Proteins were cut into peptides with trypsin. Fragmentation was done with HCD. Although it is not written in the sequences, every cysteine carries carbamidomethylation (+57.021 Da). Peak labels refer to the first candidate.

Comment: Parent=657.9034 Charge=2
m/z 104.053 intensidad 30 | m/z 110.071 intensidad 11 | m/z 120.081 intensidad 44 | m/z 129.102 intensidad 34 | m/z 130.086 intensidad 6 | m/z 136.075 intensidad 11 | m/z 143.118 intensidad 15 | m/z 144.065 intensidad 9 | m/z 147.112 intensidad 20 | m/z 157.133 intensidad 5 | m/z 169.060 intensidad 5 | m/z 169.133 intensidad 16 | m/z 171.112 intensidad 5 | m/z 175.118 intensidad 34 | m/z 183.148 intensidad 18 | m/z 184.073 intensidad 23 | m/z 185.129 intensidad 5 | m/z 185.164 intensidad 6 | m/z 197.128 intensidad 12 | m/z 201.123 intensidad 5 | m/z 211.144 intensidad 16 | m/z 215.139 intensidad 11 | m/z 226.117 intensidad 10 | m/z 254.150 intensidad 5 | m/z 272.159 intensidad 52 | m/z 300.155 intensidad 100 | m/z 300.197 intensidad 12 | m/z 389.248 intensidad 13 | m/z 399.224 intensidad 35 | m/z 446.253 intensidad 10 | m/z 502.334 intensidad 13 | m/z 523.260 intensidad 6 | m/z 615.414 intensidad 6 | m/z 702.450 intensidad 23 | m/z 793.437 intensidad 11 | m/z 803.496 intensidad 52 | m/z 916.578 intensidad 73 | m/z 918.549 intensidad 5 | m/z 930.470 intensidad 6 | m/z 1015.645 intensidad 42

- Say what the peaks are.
  300.155 is b3+ | 916.578 is y8+ | 803.496 is y7+ | 272.159 is a3+ | 1015.645 is y9+ | 399.224 is b4+ | 175.118 is y1+ | 702.450 is y6+ | 143.118 is internal GL-CO | 502.334 is y4+ | 389.248 is y3+ | 197.128 is internal LT-H2O | 215.139 is internal LT | 615.414 is y5+ | 169.060 is b2-H2O+ | 171.112 is internal GL | 201.123 is internal SI

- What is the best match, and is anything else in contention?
  [+42.0106]-SGLVLTSILTLR
How sure: 99%

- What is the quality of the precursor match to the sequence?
  Expected m/z 657.9032; deviation +0.3 ppm.

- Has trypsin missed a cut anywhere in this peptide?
  No site was missed.

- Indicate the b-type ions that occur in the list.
  b3 and b4.

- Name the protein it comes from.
  Myelin-associated glycoprotein (MAG, P20916), residues 466 to 477.